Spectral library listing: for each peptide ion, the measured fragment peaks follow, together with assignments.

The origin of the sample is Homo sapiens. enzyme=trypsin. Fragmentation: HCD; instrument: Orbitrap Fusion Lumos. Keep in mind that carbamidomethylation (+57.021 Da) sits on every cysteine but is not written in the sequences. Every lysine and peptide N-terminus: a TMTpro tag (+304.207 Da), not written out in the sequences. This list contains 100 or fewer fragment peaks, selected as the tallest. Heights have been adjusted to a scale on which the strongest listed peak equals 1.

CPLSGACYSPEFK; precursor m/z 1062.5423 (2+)
175.12|0.02;178.41|1.00;178.41|0.02;230.17|0.03;
233.18|0.02;290.15|0.01;305.21|0.03 whole tag;437.25|0.03 a1;
451.32|0.07 y1;465.24|0.13 b1;491.80|0.01;587.39|0.02;
598.39|0.02 y2;635.40|0.01;647.38|0.01 a3;661.38|0.01;
675.38|0.02 b3;678.45|0.01;749.38|0.01;762.41|0.01 b4;
824.48|0.08 y4;860.43|0.01;860.93|0.03;890.47|0.02 b6;
911.52|0.03 y5;977.50|0.02;1000.50|0.02;1050.50|0.02 b7;
1054.04|0.01;1076.59|0.01;1213.57|0.02 b8;1234.61|0.02 y7;
1247.60|0.01;1300.60|0.02 b9;1301.60|0.03;1306.65|0.01;
1362.67|0.01 y9;1363.67|0.01 y9 M+1;1449.70|0.02 y10;1527.70|0.01;
1634.74|0.01;1659.84|0.02 y12;1660.84|0.06;1820.86|0.05;
1963.94|0.03;1964.93|0.04;1965.91|0.03;1966.95|0.02;
1967.93|0.01;1968.93|0.03;1969.94|0.05
Chance of being right: 0.99

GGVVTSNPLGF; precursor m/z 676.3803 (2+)
110.07|0.02;115.09|0.02;120.08|0.10 imm. F;136.08|0.03;
148.04|0.02;166.09|0.02 y1;171.08|0.02;175.12|0.02;
178.41|1.00;178.41|0.06;183.15|0.27;196.41|0.02;
199.79|0.03;202.08|0.03;211.14|0.15;223.11|0.02 y2;
226.12|0.04;230.17|0.03;249.12|0.02;268.17|0.10 internal PLG;
271.50|0.02;271.58|0.02;279.35|0.02;285.12|0.05 internal TSN-H2O;
303.13|0.03 internal TSN;305.21|0.03 whole tag;309.20|0.06;315.86|0.02;
336.19|0.02 y3;345.22|0.02;346.18|0.02;350.72|0.03;
351.22|0.05;359.72|0.11;362.24|0.02 b1;363.22|0.02;
369.26|0.02;384.19|0.02;385.23|0.10;392.25|0.02;
394.24|0.04;396.19|0.06;397.12|0.02;419.26|0.02 b2;
433.24|0.12 y4;436.59|0.02;442.66|0.02;451.32|0.04;
451.76|0.03;474.23|0.02;487.64|0.02;490.33|0.05 a3;
496.54|0.02;497.02|0.03;505.33|0.08;508.79|0.02;
509.29|0.09;518.33|0.32 b3;543.32|0.02;554.85|0.04;
575.30|0.02;611.40|0.02;617.36|0.03;617.39|0.41 b4;
621.30|0.02;622.31|0.03;622.35|0.03;640.40|0.03;
641.40|0.03;644.84|0.02;645.35|0.06;651.41|0.02;
668.39|0.19;690.45|0.03 a5;700.43|0.03 b5-H2O;718.44|0.11 b5;
735.88|0.02;787.46|0.10 b6-H2O;788.47|0.11;805.47|0.07 b6;
819.70|0.02;875.50|0.03;891.52|0.04 a7;892.52|0.08;
893.51|0.02;894.51|0.05;901.51|0.07 b7-H2O;902.51|0.10;
919.52|0.33 b7;920.52|0.50;929.75|0.04;1137.85|0.02;
1191.60|0.05;1192.73|0.04;1195.61|0.04;1196.75|0.02;
1197.62|0.03;1197.76|0.02;1198.62|0.03;1198.75|0.04
Chance of being right: 0.99

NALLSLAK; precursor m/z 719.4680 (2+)
142.20|0.02;142.64|0.02;142.76|0.02;178.41|1.00;
179.17|0.02;199.79|0.02;230.17|0.27;232.18|0.07;
233.18|0.09;305.21|0.14 whole tag;388.29|0.05;391.26|0.02 a1;
406.26|0.08;419.26|0.20 b1;450.32|0.02;451.32|0.37 y1;
462.30|0.06 a2;490.29|0.24 b2;496.86|0.02;519.30|0.04;
520.31|0.17;522.36|0.25 y2;575.38|0.06 a3;597.39|0.03;
598.39|0.14;603.38|0.27 b3;604.38|0.28;632.39|0.04;
633.35|0.02;633.39|0.28;635.44|0.10 y3;636.44|0.11;
648.39|0.02;688.47|0.02 a4;689.47|0.04;711.47|0.13;
711.96|0.21;716.46|0.21 b4;717.47|0.24;722.47|0.19 y4;
723.48|0.28;775.50|0.02 a5;785.48|0.05 b5-H2O;786.49|0.06;
789.51|0.02;803.49|0.08 b5;804.50|0.18;807.52|0.08;
808.53|0.45;815.53|0.03;835.56|0.09 y5;836.56|0.18;
842.52|0.02;843.53|0.09;889.59|0.03;898.57|0.04 b6-H2O;
899.57|0.10;900.57|0.13;916.58|0.06 b6;917.58|0.08;
918.58|0.13;921.61|0.04;929.63|0.03;948.64|0.02 y6;
949.65|0.08;950.65|0.12;974.59|0.02;987.61|0.02 b7;
988.62|0.12;989.62|0.20;990.60|0.08;1019.68|0.02 y7;
1020.68|0.07;1021.68|0.10;1021.77|0.02;1031.66|0.02;
1035.65|0.06;1134.73|0.04;1135.73|0.08;1136.70|0.03;
1206.76|0.02;1207.76|0.07;1209.76|0.06;1210.77|0.11;
1211.75|0.03;1249.78|0.02;1260.79|0.04;1261.78|0.10;
1265.79|0.06;1266.79|0.06;1267.79|0.07;1276.80|0.02;
1277.80|0.22;1278.80|0.64;1279.79|0.88;1282.80|0.45;
1283.81|0.58;1284.81|0.71;1286.79|0.07;1310.79|0.02
Chance of being right: 0.99

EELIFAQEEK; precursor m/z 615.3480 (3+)
110.07|0.04;120.08|0.67 imm. F;120.09|0.01;136.08|0.01;
178.40|0.16;178.41|0.20;183.08|0.05;191.12|0.08 internal FA-CO;
195.08|0.02;200.10|0.08 internal AQ;213.09|0.03;219.11|0.08 internal FA;
226.16|0.02 y1^2+;230.11|0.02 internal QE-CO;230.17|0.06;232.18|0.02;
233.16|0.02 internal IF-CO;233.18|0.02;236.14|0.01;240.10|0.03 internal QE-H2O;
241.08|0.09 internal EE-H2O;258.11|0.07 internal QE;259.09|0.01 internal EE;261.16|0.02 internal IF;
281.68|0.04 y2-H2O^2+;305.21|0.07 whole tag;312.12|0.02;323.22|0.01;
329.15|0.02 internal AQE;337.20|0.01;338.69|0.02;347.17|0.03 internal FAQ;
352.11|0.01;369.14|0.02 internal QEE-H2O;387.15|0.02 internal QEE;388.29|0.05;
395.24|0.05;401.22|0.01;410.23|0.11 y4-H2O^2+;434.26|0.08 b1;
437.23|0.01;446.24|0.01 y5-NH3^2+;450.32|0.01;451.32|0.48 y1;
468.77|0.02;498.30|0.02;508.34|0.02;515.96|0.01;
535.30|0.03 a2;562.30|0.01;562.35|0.10 y2-H2O;563.30|0.33 b2;
566.83|0.05;580.36|0.43 y2;632.84|0.01;648.39|0.10 a3;
658.37|0.01 b3-H2O;673.38|0.01;675.38|0.02;676.38|0.96 b3;
691.39|0.06 y3-H2O;709.41|0.32 y3;719.42|0.02;732.42|0.02;
761.47|0.07 a4;771.46|0.02 b4-H2O;788.47|0.02;789.47|1.00 b4;
802.43|0.02;819.45|0.04 y4-H2O;820.44|0.13 y4-NH3;828.50|0.01;
837.46|0.11 y4;873.46|0.04;890.49|0.02 y5-H2O;908.50|0.06 y5;
936.54|0.20 b5;1007.57|0.10 b6;1055.57|0.03 y6;1135.63|0.01 b7;
1822.18|0.03
Chance of being right: 0.99